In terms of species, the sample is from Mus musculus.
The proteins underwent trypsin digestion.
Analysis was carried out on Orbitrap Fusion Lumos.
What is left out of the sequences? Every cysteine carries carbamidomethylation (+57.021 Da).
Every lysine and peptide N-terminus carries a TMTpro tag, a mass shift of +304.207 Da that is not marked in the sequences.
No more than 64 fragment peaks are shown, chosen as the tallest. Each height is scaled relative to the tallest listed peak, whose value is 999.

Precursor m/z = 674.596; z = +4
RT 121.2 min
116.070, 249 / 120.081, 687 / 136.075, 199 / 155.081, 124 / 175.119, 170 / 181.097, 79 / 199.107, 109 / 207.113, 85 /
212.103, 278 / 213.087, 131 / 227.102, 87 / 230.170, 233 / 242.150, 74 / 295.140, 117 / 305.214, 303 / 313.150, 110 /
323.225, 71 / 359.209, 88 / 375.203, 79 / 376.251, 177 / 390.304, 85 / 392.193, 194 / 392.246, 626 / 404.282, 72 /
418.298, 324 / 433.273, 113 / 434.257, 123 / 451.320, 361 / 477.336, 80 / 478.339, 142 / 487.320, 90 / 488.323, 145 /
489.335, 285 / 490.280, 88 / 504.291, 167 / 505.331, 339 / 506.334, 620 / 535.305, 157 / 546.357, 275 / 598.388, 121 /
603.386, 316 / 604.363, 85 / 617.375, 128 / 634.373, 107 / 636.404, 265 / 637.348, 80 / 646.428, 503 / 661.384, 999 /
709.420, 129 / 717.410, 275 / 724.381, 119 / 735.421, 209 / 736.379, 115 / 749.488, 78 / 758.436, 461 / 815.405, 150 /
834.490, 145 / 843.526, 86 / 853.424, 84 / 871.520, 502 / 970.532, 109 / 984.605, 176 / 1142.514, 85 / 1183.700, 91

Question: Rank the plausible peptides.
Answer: ETVTVLPGASFFSSDESFAMIR
Est. probability: 0.99

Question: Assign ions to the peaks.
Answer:
ion	m/z
F immonium	120.081
y(1)	175.119
intact tag	305.214
b(1)	434.257
y(4)	490.280
b(2)	535.305
b(3)	634.373
y(5)	637.348
b(4)-H2O	717.410
y(6)	724.381
b(4)	735.421
b(5)	834.490
y(7)	853.424
y(10)	1142.514
Probable co-eluting peptide: IQDPLLQAVTPNPTLP (3+, m/z 674.39): y(1) 116.070, b(2) 546.357, b(3) 661.384, b(4) 758.436, b(5) 871.520, b(6) 984.605, b(8) 1183.700